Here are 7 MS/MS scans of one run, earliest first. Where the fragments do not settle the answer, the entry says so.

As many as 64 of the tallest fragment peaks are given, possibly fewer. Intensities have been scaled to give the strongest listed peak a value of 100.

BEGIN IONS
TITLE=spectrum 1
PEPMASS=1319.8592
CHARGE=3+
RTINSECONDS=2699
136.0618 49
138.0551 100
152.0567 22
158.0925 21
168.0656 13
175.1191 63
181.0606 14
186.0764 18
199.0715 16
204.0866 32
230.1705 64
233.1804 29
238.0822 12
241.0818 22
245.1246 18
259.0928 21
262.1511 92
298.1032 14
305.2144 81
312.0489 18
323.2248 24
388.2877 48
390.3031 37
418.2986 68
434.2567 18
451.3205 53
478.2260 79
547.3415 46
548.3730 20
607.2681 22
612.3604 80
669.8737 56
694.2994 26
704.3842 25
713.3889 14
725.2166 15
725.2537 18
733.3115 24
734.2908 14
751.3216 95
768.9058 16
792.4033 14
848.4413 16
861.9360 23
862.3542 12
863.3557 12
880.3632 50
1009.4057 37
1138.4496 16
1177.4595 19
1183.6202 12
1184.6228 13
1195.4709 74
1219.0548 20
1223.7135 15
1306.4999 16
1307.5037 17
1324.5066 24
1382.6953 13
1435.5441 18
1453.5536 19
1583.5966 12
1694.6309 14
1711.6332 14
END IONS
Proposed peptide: (tmtpro)-IEK(tmtpro)EDDS(ph)EGEES(ph)EEEEEGEEEGSESESR picked at isotope +1, 99%
Marked peaks:
ion	m/z
y7+	751.3216
y2+	262.1511
whole tag	305.2144
b5++	612.3604
y4+	478.2260
y11+	1195.4709
b1+	418.2986
y1+	175.1191
b6++	669.8737
y8+	880.3632
b2+	547.3415
a1+	390.3031
y9+	1009.4057
y6+	694.2994
b7-H3PO4++	704.3842
y7-H2O+	733.3115
y12+	1324.5066
b10-H3PO4++	861.9360
y5+	607.2681
internal EE-H2O	241.0818
internal EE	259.0928
y1-NH3+	158.0925
y11-H2O+	1177.4595
y13+	1453.5536
y2-NH3+	245.1246
y13-H2O+	1435.5441
y12-H2O+ iso1	1307.5037
y12-H2O+	1306.4999
y10+	1138.4496
b8-H3PO4++	768.9058
b5+	1223.7135
internal K(tmtpro)EDD	792.4033
y7-NH3+	734.2908
y15+	1711.6332
y8-H2O+ iso1	863.3557
y8-H2O+	862.3542

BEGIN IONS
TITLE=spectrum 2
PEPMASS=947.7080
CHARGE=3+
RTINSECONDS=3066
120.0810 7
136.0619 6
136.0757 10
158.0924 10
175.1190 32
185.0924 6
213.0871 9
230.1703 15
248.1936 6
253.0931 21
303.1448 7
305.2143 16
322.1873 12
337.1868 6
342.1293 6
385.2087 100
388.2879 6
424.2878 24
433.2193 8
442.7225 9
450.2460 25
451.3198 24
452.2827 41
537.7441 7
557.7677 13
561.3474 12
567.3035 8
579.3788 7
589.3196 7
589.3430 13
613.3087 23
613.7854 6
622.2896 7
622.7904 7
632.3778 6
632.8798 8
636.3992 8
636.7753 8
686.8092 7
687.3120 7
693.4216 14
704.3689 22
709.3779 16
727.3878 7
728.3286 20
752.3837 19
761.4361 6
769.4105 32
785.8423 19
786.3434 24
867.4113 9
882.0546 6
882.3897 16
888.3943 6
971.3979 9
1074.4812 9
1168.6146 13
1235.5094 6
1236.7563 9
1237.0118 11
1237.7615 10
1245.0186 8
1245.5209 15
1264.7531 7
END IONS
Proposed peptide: (tmtpro)-FHDS(ph)EGDDT(ph)EETEDYRQFR picked at isotope +1, 99%
Marked peaks:
ion	m/z
y5++	385.2087
b1+	452.2827
y1+	175.1190
y5+	769.4105
y3+	450.2460
y12-H3PO4++ iso1	786.3434
a1+	424.2878
b3+	704.3689
internal HD	253.0931
y11-H3PO4++	728.3286
y12-H3PO4++	785.8423
y5-NH3+	752.3837
whole tag	305.2143
b2+	589.3430
y8++	557.7677
y2+	322.1873
a2+	561.3474
y1-NH3+	158.0924
immonium Y	136.0757
y6++	442.7225
y6-NH3+	867.4113
b7-H3PO4+	1074.4812
y3-NH3+	433.2193
y9++ iso1	622.7904
y10++ iso1	687.3120
y9++	622.2896
y10++	686.8092
y4-NH3+	589.3196
b7-H3PO4++	537.7441
immonium F	120.0810

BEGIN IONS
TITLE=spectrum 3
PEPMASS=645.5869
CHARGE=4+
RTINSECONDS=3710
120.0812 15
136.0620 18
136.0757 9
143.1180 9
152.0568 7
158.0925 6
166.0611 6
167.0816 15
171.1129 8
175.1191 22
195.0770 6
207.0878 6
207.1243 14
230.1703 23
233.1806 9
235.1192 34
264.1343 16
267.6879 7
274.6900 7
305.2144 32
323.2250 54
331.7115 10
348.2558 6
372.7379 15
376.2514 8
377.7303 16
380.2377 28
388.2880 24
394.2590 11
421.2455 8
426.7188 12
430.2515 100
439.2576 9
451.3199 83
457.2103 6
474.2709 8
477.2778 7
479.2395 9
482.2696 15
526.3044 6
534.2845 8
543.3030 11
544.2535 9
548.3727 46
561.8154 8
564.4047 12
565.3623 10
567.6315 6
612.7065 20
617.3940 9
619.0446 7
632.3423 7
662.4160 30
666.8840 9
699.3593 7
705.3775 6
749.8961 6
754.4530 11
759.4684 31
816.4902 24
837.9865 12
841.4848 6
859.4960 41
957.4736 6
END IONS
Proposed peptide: (tmtpro)-RTLS(ph)DPPS(ph)PLPHGPPNK(tmtpro) picked at isotope +1, 80%; or (tmtpro)-RT(ph)LSDPPS(ph)PLPHGPPNK(tmtpro) picked at isotope +1, 10%
The site of the modification is ambiguous.
Marked peaks (top candidate):
ion	m/z
b5-H3PO4++	430.2515
y1+	451.3199
b5-H3PO4+	859.4960
whole tag	305.2144
y4+	759.4684
y3+	662.4160
y4++	380.2377
y5+	816.4902
b4-H3PO4++	372.7379
y3++	331.7115
y2+	565.3623
b5++	479.2395
y6++	477.2778
b5+	957.4736

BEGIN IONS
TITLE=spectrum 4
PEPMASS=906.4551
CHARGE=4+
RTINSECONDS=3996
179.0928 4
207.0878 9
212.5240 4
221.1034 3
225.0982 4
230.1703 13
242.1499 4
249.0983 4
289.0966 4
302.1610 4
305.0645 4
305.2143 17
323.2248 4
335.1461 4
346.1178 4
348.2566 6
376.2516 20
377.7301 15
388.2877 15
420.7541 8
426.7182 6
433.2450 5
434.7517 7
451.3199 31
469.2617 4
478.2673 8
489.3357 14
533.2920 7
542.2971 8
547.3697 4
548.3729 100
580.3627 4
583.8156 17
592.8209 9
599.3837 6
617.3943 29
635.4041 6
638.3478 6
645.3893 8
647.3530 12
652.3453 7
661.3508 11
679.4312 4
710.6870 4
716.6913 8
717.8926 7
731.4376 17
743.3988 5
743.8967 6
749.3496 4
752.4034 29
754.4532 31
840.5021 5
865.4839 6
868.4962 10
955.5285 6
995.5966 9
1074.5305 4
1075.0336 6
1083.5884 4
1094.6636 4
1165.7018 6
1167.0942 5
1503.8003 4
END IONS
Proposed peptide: (tmtpro)-AIQNHSQTHLS(ph)PTTC(cam)QGIAVLQHS(ph)PK(tmtpro) picked at isotope +1, 95%
Marked peaks:
ion	m/z
y2+	548.3729
y4-H3PO4+	754.4532
y1+	451.3199
b11-H3PO4++	752.4034
b3+	617.3943
b1+	376.2516
whole tag	305.2143
b8-H2O++	583.8156
b4+	731.4376
y4-H3PO4++	377.7301
b2+	489.3357
b9++	661.3508
b5+	868.4962
internal HS-H2O	207.0878
y6-H3PO4+	995.5966
b8++	592.8209
b7++	542.2971
b6++	478.2673
b7-H2O++	533.2920
b9-H2O++	652.3453
b10++	717.8926
b5++	434.7517
b17-H3PO4++ iso1	1075.0336
b3-H2O+	599.3837
a1+	348.2566
y8-H3PO4+	1165.7018
b6+	955.5285
y4++	426.7182
a5+	840.5021
b17+++	749.3496
internal HS(ph)	305.0645
b7+	1083.5884
b17-H3PO4++	1074.5305
internal HS	225.0982
internal C(cam)QG	346.1178
b6-H2O++	469.2617
y7-H3PO4+	1094.6636
internal C(cam)Q	289.0966
b11-H3PO4+	1503.8003
internal IQ	242.1499

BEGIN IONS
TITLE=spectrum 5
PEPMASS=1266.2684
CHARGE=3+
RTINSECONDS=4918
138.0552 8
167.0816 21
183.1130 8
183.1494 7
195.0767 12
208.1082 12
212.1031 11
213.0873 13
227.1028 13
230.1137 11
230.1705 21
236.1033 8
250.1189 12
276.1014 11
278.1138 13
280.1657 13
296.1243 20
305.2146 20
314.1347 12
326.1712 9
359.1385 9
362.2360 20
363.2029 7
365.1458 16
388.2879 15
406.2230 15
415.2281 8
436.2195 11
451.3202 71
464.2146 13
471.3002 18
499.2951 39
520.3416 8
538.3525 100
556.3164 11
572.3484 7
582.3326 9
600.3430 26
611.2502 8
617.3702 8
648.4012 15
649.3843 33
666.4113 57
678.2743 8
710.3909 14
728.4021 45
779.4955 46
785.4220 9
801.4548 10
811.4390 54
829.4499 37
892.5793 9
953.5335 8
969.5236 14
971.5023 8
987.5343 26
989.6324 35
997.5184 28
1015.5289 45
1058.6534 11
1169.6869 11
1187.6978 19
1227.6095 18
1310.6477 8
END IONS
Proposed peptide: (tmtpro)-GHTQTWPDTSS(ph)PEVM(ox)QTQVES(ph)PLLQSK(tmtpro) picked at isotope +1, 65%; or (tmtpro)-GHTQTWPDTS(ph)SPEVM(ox)QTQVES(ph)PLLQSK(tmtpro) picked at isotope +1, 15%; or (tmtpro)-GHTQTWPDTSSPEVM(ox)QT(ph)QVES(ph)PLLQSK(tmtpro) picked at isotope +1, 10%; or (tmtpro)-GHTQTWPDT(ph)SSPEVM(ox)QTQVES(ph)PLLQSK(tmtpro) picked at isotope +1, 5%
The site of the modification is ambiguous.
Marked peaks (top candidate):
ion	m/z
y2+	538.3525
y1+	451.3202
y3+	666.4113
b5-H2O+	811.4390
y4+	779.4955
b4+	728.4021
b6+	1015.5289
b2+	499.2951
b5+	829.4499
y6+	989.6324
y3-NH3+	649.3843
b6-H2O+	997.5184
b3+	600.3430
a6+	987.5343
b1+	362.2360
internal PDT-H2O	296.1243
whole tag	305.2146
y8-H3PO4+	1187.6978
a2+	471.3002
b8+	1227.6095
y3-H2O+	648.4012
b5-H2O++	406.2230
b4-H2O+	710.3909
internal PE	227.1028
internal PD	213.0873
internal PDT	314.1347
y7-H3PO4+	1058.6534
internal TQ	230.1137
internal M(ox)Q	276.1014
internal TQ-H2O	212.1031
a5+	801.4548
y5+	892.5793
internal PEV	326.1712
b3-H2O+	582.3326
b9-H2O+	1310.6477
b5++	415.2281
y2-H2O+	520.3416
a3+	572.3484

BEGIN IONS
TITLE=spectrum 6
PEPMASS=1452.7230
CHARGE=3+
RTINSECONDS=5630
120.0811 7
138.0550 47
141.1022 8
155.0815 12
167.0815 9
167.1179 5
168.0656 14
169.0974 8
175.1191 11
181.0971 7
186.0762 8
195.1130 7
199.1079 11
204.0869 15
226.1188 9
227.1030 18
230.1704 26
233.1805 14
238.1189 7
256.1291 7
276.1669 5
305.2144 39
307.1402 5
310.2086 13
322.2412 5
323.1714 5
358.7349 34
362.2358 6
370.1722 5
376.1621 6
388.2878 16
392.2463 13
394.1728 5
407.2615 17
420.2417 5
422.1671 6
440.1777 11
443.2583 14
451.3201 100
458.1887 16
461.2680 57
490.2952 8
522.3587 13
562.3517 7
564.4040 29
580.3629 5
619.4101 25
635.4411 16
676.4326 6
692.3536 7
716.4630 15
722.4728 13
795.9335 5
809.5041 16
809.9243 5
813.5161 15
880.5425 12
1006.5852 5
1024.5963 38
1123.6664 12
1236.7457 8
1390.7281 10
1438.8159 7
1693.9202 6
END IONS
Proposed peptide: (tmtpro)-SS(ph)PM(ox)TVK(tmtpro)SDDGLSTASS(ph)PEPGTSDLVGSASSALK(tmtpro) picked at isotope +1, 35%; or (tmtpro)-SS(ph)PM(ox)TVK(tmtpro)S(ph)DDGLSTASSPEPGTSDLVGSASSALK(tmtpro) picked at isotope +1, 10%; or (tmtpro)-SS(ph)PM(ox)TVK(tmtpro)SDDGLS(ph)TASSPEPGTSDLVGSASSALK(tmtpro) picked at isotope +1, 10%; or (tmtpro)-SS(ph)PM(ox)TVK(tmtpro)SDDGLSTAS(ph)SPEPGTSDLVGSASSALK(tmtpro) picked at isotope +1, 10%
The site of the modification is ambiguous.
Marked peaks (top candidate):
ion	m/z
y1+	451.3201
b2-H3PO4+	461.2680
whole tag	305.2144
y8+	1024.5963
y2+	564.4040
internal VK(tmtpro)S	619.4101
internal PGTSD	458.1887
y3+	635.4411
y5+	809.5041
y4+	722.4728
b1+	392.2463
y9+	1123.6664
y6+	880.5425
y10+	1236.7457
y12+	1438.8159
internal PGT	256.1291
internal PGT-H2O	238.1189
y15+	1693.9202
y8-H2O+	1006.5852

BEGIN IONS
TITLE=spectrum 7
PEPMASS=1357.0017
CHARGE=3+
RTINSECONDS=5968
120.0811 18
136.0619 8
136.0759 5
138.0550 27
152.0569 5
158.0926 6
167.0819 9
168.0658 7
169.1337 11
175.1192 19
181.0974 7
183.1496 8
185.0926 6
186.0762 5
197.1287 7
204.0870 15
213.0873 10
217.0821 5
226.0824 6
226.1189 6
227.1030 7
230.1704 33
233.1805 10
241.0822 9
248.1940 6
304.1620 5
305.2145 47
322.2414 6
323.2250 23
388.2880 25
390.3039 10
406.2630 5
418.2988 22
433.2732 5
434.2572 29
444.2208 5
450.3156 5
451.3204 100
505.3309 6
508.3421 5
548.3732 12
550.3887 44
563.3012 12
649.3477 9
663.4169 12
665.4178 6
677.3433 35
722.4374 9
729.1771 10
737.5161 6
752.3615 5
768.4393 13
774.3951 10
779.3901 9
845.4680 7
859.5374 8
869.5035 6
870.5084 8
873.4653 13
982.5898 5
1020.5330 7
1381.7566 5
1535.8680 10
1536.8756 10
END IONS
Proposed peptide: (tmtpro)-EENPVFK(tmtpro)T(ph)PPC(cam)S(ph)QESLETENLFGDVK(tmtpro) picked at isotope +2, 35%; or (tmtpro)-EENPVFK(tmtpro)T(ph)PPC(cam)SQES(ph)LETENLFGDVK(tmtpro) picked at isotope +2, 35%; or (tmtpro)-EENPVFK(tmtpro)T(ph)PPC(cam)SQESLET(ph)ENLFGDVK(tmtpro) picked at isotope +2, 30%
The site of the modification is ambiguous.
Marked peaks (top candidate):
ion	m/z
y1+	451.3204
whole tag	305.2145
y2+	550.3887
b3+	677.3433
b1+	434.2572
immonium F	120.0811
b5+	873.4653
b8-H3PO4++	768.4393
b2+	563.3012
b4+	774.3951
b8-H3PO4+ iso1	1536.8756
b8-H3PO4+	1535.8680
y4+	722.4374
a3+	649.3477
y5+ iso1	870.5084
b6+	1020.5330
a5+	845.4680
y5+	869.5035
y3+	665.4178
a1+	406.2630
y6+	982.5898

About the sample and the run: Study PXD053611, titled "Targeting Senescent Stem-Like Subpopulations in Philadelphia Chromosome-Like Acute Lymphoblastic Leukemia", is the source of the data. Sample source (organism): Mus musculus. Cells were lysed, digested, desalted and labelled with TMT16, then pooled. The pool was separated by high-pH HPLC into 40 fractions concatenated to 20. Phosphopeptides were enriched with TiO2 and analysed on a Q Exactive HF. Protease: trypsin. Instrument used: Q Exactive HF. Fragmentation used: HCD.